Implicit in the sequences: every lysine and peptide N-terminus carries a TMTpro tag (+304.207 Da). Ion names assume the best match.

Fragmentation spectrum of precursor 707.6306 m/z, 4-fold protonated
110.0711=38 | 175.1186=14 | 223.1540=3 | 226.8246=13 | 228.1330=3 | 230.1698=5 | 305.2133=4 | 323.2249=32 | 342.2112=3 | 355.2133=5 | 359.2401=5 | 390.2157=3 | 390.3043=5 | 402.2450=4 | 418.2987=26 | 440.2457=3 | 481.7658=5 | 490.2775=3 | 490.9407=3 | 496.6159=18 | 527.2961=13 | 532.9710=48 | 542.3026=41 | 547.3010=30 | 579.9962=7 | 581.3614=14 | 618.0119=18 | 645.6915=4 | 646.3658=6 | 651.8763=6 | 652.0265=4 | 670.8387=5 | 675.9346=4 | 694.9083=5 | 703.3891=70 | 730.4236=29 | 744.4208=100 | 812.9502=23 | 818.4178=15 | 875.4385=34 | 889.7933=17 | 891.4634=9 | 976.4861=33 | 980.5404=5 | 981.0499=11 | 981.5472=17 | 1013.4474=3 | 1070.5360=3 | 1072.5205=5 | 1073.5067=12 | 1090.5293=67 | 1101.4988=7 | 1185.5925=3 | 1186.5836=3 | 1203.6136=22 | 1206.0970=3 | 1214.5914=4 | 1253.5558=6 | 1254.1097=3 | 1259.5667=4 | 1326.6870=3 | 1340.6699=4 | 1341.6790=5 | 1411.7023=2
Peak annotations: none
Possible identities: no reliable match
Observed mass: 2826.493 Da

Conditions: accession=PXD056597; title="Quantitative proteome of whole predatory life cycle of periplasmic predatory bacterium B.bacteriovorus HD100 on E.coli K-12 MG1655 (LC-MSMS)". Species sampled: Bdellovibrio bacteriovorus HD100. The enzyme used for digestion was trypsin. What were the spectra measured on? Orbitrap Fusion Lumos.